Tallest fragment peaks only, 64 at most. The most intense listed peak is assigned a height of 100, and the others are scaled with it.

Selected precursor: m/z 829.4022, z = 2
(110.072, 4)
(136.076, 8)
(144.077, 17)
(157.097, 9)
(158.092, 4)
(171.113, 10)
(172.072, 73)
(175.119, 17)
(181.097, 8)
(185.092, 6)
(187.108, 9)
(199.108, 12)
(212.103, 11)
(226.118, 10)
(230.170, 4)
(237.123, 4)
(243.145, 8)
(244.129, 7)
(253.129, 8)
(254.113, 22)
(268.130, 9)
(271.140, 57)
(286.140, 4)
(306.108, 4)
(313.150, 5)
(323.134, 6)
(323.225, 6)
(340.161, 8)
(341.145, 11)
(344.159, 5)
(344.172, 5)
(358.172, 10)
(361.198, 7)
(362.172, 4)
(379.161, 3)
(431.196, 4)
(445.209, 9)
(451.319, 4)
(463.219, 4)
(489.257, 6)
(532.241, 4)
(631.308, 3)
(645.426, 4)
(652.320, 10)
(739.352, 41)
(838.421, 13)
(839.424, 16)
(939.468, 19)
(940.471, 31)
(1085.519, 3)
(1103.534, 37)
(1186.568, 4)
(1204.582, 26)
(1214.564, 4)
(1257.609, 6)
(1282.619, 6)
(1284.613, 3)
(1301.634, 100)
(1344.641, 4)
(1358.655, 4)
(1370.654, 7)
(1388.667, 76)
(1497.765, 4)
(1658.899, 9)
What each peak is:
y1 +R	175.119
y2 +W	361.198
y3 +Q	489.257
y4 +Y	652.320
y5 +S	739.352
y6 +V	838.421
y7 +T	939.468
b2 +NG	172.072
b3 +V	271.140
b4 +S	358.172
y1-17	158.092
y2-17	344.172
y10-18	1282.619
b3-18	253.129
b3-17	254.113
b4-18	340.161
b4-17	341.145
a2	144.077
a3	243.145
internal GV	157.097
internal PT-28	171.113
internal PT-18	181.097
internal SP	185.092
internal VS	187.108
internal PT	199.108
internal GVS-18	226.118
internal GVS	244.129
internal SPT-18	268.130
internal SPT	286.140
internal PTY-18	344.159
internal PTY	362.172
internal SYQ	379.161
internal PTYT	463.219
imm. Y	136.076
Possible sequences: {"NGVSPTYTVSYQWR": "99%"}
Modifications: none
Elemental formula: C75H108N20O23
Intensity explained: 53%
Backbone bonds with an ion: 10 of 13
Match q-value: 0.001
Species: Python bivittatus
Measured neutral mass: 1656.790 Da

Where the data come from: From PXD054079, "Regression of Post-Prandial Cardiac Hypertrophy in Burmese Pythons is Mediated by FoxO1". Sample source (organism): Python bivittatus. Conditions of this sample: material: heart ventricle tissue; mixed: pooled feeding timepoints (TMT multiplex). Enzyme: trypsin. MS used: Q Exactive HF-X. Multiply charged fragments may be listed at their singly charged m/z, since the data were charge-deconvoluted.